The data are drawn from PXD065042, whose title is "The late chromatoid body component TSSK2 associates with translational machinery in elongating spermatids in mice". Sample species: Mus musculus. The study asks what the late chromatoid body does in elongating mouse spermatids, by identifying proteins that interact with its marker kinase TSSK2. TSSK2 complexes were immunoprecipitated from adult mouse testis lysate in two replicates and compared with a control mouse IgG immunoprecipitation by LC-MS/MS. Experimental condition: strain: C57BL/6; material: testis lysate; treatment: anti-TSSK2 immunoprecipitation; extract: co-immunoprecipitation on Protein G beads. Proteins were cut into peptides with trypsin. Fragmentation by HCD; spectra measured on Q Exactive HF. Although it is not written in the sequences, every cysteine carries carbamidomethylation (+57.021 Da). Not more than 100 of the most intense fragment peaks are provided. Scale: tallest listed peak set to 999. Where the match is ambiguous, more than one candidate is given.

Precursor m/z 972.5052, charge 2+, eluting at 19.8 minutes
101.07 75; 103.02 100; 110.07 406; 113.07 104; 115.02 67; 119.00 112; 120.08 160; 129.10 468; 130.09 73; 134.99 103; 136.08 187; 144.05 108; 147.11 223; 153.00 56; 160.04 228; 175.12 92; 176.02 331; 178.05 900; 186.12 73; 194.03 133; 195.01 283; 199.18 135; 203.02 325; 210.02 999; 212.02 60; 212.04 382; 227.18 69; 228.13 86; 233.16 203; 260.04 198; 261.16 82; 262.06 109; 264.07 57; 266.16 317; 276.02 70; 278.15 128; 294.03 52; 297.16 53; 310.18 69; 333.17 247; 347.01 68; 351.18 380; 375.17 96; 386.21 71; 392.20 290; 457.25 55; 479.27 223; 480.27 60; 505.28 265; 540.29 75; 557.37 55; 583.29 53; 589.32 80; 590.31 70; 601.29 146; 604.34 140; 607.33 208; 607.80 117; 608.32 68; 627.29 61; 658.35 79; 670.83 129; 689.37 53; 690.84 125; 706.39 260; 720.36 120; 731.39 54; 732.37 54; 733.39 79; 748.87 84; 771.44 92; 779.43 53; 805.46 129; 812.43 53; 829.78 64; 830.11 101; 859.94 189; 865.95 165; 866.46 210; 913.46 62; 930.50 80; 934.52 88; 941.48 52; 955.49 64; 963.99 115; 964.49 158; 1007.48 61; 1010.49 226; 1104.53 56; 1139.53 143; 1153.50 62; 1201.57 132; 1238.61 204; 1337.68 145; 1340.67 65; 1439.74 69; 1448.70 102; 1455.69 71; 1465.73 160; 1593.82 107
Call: NVHKQVVEGGYEVLNMK (confidence 99%)
Modifications: none; Chemical formula: C85H138N24O26S; Error: +1.2 ppm; Bonds covered: 13 of 16; Source protein: L-lactate dehydrogenase C chain (Ldhc, P00342); Residues: 229-245
Fragment ions:
imm. Q: 101.07
imm. H: 110.07
y1-H2O+: 129.10
y1-NH3+: 130.09
imm. Y: 136.08
y1+: 147.11
a2+: 186.12
y2+: 278.15
b3-H2O+: 333.17
b3+: 351.18
y3-NH3+: 375.17
y3+: 392.20
b4+: 479.27
y4+: 505.28
b5-H2O+: 589.32
b5-NH3+: 590.31
y5+: 604.34
b5+: 607.33
b12++: 670.83
b6-NH3+: 689.37
b6+: 706.39
b13++: 720.36
y6+: 733.39
b7+: 805.46
y15++: 865.95
b8+: 934.52
precursor-NH3++: 963.99
precursor-NH3++ isotope: 964.49
y9+: 1010.49
y10+: 1139.53
y11+: 1238.61
y12+: 1337.68
b12+: 1340.67
b13+: 1439.74
y13-NH3+: 1448.70
y13+: 1465.73
y14+: 1593.82